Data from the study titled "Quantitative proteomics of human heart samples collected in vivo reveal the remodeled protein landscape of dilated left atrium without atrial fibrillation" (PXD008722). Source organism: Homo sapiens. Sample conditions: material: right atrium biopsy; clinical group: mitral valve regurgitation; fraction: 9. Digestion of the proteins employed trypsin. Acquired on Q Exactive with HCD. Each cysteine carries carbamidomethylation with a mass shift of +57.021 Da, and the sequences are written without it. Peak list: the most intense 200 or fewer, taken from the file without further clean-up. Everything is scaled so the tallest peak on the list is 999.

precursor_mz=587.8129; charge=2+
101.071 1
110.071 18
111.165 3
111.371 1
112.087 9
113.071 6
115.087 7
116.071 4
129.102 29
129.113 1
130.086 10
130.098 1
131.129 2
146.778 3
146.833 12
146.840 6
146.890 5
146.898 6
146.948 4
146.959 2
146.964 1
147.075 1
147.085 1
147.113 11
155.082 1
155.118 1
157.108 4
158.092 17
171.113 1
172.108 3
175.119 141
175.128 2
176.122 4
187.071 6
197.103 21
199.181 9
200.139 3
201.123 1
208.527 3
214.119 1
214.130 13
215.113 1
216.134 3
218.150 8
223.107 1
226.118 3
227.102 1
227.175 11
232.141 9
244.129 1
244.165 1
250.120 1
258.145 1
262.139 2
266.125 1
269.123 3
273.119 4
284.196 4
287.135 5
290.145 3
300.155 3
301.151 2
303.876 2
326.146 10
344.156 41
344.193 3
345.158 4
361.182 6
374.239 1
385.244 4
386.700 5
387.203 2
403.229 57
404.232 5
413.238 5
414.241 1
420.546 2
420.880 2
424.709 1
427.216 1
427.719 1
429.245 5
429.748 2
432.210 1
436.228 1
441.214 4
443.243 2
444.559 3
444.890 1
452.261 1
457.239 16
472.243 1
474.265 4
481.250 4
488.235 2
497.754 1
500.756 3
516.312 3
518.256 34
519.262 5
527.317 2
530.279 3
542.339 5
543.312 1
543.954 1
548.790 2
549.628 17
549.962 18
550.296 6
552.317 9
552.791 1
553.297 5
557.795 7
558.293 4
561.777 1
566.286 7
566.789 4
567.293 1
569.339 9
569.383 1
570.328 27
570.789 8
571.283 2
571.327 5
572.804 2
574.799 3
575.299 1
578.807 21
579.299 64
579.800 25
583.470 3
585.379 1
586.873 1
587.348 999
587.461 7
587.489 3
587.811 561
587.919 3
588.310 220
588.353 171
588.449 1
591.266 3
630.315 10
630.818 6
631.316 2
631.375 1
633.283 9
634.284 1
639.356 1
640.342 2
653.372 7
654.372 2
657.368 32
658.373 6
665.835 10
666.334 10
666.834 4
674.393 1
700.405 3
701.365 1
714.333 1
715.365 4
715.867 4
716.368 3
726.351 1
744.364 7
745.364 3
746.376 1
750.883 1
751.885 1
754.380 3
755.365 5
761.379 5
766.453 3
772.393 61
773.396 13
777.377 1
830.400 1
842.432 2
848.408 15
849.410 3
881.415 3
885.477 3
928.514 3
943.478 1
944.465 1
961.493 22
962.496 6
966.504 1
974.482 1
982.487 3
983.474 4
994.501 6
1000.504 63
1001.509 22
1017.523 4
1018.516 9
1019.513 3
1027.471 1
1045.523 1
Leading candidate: GRLSKDDIDR
Match confidence: 99%
Modifications: none; Formula: C47H83N17O18; Theoretical neutral mass: 1173.6102 Da; Error: +0.9 ppm; Bonds covered: 8 of 9; Taxon: Homo sapiens; Neutral mass: 1173.611 Da
Fragment ions: 112.087 -> R-NH3 immonium, 129.113 -> R immonium, 157.108 -> y1-H2O, 158.092 -> y1-NH3, 175.119 -> y1, 176.122 -> y1 13C, 197.103 -> b2-NH3, 201.123 -> internal LS, 214.130 -> b2, 216.134 -> internal SK, 244.129 -> internal KD, 273.119 -> y2-NH3, 290.145 -> y2, 386.700 -> b7++, 387.203 -> b7++ 13C, 403.229 -> y3, 404.232 -> y3 13C, 424.709 -> y7++, 443.243 -> b8++, 472.243 -> y8-H2O++, 481.250 -> y8++, 500.756 -> b9++, 518.256 -> y4, 519.262 -> y4 13C, 542.339 -> b5, 550.296 -> y9-H2O++, 578.807 -> precursor-H2O++, 579.299 -> precursor-NH3++, 579.800 -> precursor-NH3++ 13C, 587.811 -> precursor++, 588.310 -> precursor++ 13C, 633.283 -> y5, 634.284 -> y5 13C, 639.356 -> b6-H2O, 640.342 -> b6-NH3, 657.368 -> b6, 658.373 -> b6 13C, 754.380 -> b7-H2O, 755.365 -> b7-NH3, 761.379 -> y6, 772.393 -> b7, 773.396 -> b7 13C, 830.400 -> y7-H2O, 848.408 -> y7, 849.410 -> y7 13C, 885.477 -> b8, 943.478 -> y8-H2O, 944.465 -> y8-NH3, 961.493 -> y8, 962.496 -> y8 13C, 982.487 -> b9-H2O, 983.474 -> b9-NH3, 1000.504 -> b9, 1001.509 -> b9 13C